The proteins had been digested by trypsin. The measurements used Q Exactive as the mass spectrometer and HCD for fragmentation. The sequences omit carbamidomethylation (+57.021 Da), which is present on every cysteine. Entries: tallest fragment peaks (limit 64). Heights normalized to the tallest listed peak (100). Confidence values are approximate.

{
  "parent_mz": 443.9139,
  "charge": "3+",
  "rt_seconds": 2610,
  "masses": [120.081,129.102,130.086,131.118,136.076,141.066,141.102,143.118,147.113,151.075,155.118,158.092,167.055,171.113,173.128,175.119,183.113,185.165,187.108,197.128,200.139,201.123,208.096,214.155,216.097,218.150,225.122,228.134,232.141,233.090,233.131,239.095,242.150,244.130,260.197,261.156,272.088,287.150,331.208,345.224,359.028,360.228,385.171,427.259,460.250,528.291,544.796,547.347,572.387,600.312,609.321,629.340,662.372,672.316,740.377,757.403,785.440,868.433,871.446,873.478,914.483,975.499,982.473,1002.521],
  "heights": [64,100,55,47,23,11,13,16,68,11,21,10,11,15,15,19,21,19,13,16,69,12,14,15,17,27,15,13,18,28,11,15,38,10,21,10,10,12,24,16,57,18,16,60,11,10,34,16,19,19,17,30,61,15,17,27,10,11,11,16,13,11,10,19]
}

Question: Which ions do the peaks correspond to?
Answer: 120.08 F immonium | 129.10 y1-H2O | 130.09 y1-NH3 | 147.11 y1 | 200.14 y2-H2O | 201.12 y2-NH3 | 214.16 a2 | 218.15 y2 | 225.12 b2-NH3 | 242.15 b2 | 460.25 y4 | 544.80 y9^2 | 600.31 y10-NH3^2 | 975.50 y8

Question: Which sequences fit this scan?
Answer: IQLFRPDQNAK
How sure: 99%

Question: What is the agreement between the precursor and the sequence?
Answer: m/z (calc) = 443.9140; error = -0.2 ppm.

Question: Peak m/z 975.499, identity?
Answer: Ion y8 is the peak at m/z 975.499: the last 8 residues (FRPDQNAK), charge 1+.

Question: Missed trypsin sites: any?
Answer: It has none.